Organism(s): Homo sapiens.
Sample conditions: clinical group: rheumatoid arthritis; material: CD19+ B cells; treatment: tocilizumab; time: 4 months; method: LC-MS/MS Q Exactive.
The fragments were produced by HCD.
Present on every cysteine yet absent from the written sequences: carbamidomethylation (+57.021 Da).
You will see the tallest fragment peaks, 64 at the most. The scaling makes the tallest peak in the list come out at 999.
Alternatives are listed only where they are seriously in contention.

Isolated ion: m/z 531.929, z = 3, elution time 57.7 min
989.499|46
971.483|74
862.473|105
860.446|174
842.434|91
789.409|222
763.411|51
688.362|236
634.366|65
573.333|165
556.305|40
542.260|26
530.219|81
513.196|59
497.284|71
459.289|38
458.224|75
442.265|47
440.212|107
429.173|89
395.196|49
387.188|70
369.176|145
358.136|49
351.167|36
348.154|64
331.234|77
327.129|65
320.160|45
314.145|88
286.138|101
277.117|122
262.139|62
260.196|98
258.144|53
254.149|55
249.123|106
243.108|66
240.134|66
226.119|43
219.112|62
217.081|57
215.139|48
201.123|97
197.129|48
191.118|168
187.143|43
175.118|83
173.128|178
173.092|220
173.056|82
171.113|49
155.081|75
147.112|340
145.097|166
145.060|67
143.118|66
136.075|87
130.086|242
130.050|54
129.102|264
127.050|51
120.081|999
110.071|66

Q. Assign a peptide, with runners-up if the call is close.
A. DGLTAFEATDNQAIK
Assignment confidence: very strong, 99%
Other candidates: n/a

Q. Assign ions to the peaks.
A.
120.081	imm. F
129.102	y1-H2O
130.086	y1-NH3
143.118	internal-GL-CO
145.060	a2
145.097	internal-TA-CO
147.112	y1
155.081	internal-TA-H2O
171.113	internal-GL
173.056	b2
173.092	internal-TA
187.143	internal-LT-CO
191.118	internal-AF-CO
197.129	internal-LT-H2O
215.139	internal-LT
217.081	internal-TD
219.112	internal-AF
243.108	internal-NQ
249.123	internal-FE-CO
258.144	a3
260.196	y2
277.117	internal-FE
286.138	b3
314.145	internal-NQA
320.160	internal-TAF
331.234	y3
348.154	internal-AFE
358.136	internal-DNQ
369.176	b4-H2O
387.188	b4
429.173	internal-DNQA
440.212	b5-H2O
442.265	y4-NH3
458.224	b5
459.289	y4
556.305	y5-NH3
573.333	y5
688.362	y6
789.409	y7
842.434	y8-H2O
860.446	y8
971.483	y9-H2O

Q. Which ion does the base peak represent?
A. m/z 120.081 is due to imm. F, that is, the immonium ion of phenylalanine.

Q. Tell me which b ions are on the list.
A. b2, b3, b4 and b5.